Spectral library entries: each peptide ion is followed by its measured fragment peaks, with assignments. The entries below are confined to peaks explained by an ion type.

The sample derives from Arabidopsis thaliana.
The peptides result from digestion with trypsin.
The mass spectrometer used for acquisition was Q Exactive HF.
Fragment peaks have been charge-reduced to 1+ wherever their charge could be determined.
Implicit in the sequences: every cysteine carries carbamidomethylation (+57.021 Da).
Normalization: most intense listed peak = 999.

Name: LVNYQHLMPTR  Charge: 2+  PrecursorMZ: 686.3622
101.071 = 62 [immonium Q],
110.072 = 97 [immonium H],
136.076 = 96 [immonium Y],
175.120 = 156 [y1],
185.165 = 416 [a2],
213.160 = 222 [b2],
327.202 = 319 [b3],
406.170 = 82 [internal NYQ],
504.259 = 369 [y4],
617.344 = 358 [y5],
754.399 = 777 [y6],
868.470 = 97 [b7],
882.461 = 338 [y7],
999.516 = 100 [b8],
1027.514 = 109 [y8-H2O],
1045.529 = 334 [y8],
1142.537 = 127 [y9-NH3],
1159.567 = 999 [y9],
1258.634 = 245 [y10]
Assignment confidence: 99%

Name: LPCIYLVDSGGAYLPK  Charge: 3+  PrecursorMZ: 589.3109
129.102 = 81 [y1-H2O],
136.076 = 271 [immonium Y],
147.113 = 109 [y1],
175.071 = 137 [internal DS-CO],
203.066 = 75 [internal DS],
215.103 = 163 [internal VD],
226.155 = 115 [y2-H2O],
244.166 = 999 [y2],
258.090 = 189 [internal PC],
277.154 = 66 [internal IY],
292.129 = 67 [internal GAY],
343.180 = 74 [a3],
349.152 = 66 [internal GGAY],
357.250 = 207 [y3],
371.175 = 519 [b3],
437.187 = 66 [internal CIY],
484.259 = 286 [b4],
520.314 = 190 [y4],
534.239 = 308 [internal PCIY],
591.349 = 92 [y5],
619.330 = 271 [a5],
647.322 = 741 [b5],
648.368 = 403 [y6],
705.393 = 605 [y7],
732.412 = 295 [a6],
746.388 = 97 [internal PCIYLV],
760.406 = 996 [b6],
792.425 = 471 [y8],
859.474 = 166 [b7],
889.441 = 266 [y9-H2O],
907.451 = 646 [y9],
974.504 = 155 [b8]
Assignment confidence: 99%

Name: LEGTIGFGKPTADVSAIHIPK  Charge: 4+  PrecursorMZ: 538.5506
159.076 = 89 [internal GT],
171.113 = 120 [internal IG],
186.124 = 308 [internal GK],
215.139 = 779 [a2],
226.154 = 96 [y2-H2O],
243.134 = 382 [b2],
244.165 = 574 [y2],
251.150 = 128 [internal IH],
270.109 = 91 [internal EGT-H2O],
288.119 = 106 [internal EGT],
357.251 = 98 [y3],
409.220 = 100 [internal SAIH],
490.277 = 132 [y9²⁺],
494.311 = 90 [y4],
678.431 = 142 [y6],
717.413 = 108 [y14²⁺],
765.464 = 367 [y7],
1248.694 = 708 [y12],
1580.881 = 150 [y15],
1637.900 = 999 [y16],
1750.984 = 174 [y17]
Assignment confidence: 99%

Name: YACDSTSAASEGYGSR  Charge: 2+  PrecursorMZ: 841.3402
133.043 = 332 [immonium C(cam)],
136.076 = 364 [immonium Y],
175.119 = 61 [y1],
207.113 = 347 [a2],
232.075 = 81 [internal AC],
235.107 = 265 [b2],
262.151 = 47 [y2],
276.065 = 441 [internal CD],
319.172 = 235 [y3],
345.085 = 79 [internal CDS-H2O],
347.101 = 134 [internal ACD],
363.096 = 183 [internal CDS],
367.142 = 60 [a3],
395.138 = 299 [b3],
434.133 = 48 [internal ACDS],
482.236 = 74 [y4],
510.163 = 195 [b4],
539.256 = 379 [y5],
597.196 = 62 [b5],
668.302 = 192 [y6],
755.331 = 759 [y7],
826.369 = 857 [y8],
897.406 = 655 [y9],
984.438 = 999 [y10],
1085.484 = 663 [y11],
1172.517 = 674 [y12],
1287.543 = 652 [y13],
1429.559 = 136 [y14-H2O],
1447.572 = 463 [y14],
1518.601 = 63 [y15]
Assignment confidence: 99%